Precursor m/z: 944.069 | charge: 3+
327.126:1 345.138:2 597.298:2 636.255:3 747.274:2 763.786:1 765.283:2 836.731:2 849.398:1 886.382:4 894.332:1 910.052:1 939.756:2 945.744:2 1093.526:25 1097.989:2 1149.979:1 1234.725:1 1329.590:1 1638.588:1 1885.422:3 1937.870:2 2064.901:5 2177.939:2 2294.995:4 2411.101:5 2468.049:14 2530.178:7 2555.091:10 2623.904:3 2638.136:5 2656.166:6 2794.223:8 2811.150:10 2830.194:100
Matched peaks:
849.398  y7
1093.526  y9 +PF
1097.989  y18^2
2468.049  y21 +GDT
2555.091  y22 +S
2656.166  y23 +T
636.255  b7
765.283  b8 +E
894.332  b9 +E
1638.588  b15
2177.939  y18-NH3
2638.136  y23-H2O
345.138  b4-H2O
747.274  b8-H2O
2830.194  prec
Peptide call: SSTSGDTEEEEEEEVVPFSSDEQKR
Confidence: 90%
Alternatives: none in contention
Modified residues: none
Elemental formula: C114H176N30O54
Bonds covered: 9 of 24
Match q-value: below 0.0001
Protein: Zinc finger protein 185 (ZNF185, O15231)
Order not shown by the fragments: G5-T7, E10-V15, P17-F18, S19-R25

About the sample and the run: The sample comes from Homo sapiens. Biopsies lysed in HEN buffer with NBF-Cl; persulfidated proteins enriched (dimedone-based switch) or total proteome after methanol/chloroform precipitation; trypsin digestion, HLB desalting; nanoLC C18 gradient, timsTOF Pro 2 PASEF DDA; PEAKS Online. Recorded for this sample: material: esophageal biopsy. The protease used was trypsin. Acquisition was done on timsTOF Pro 2.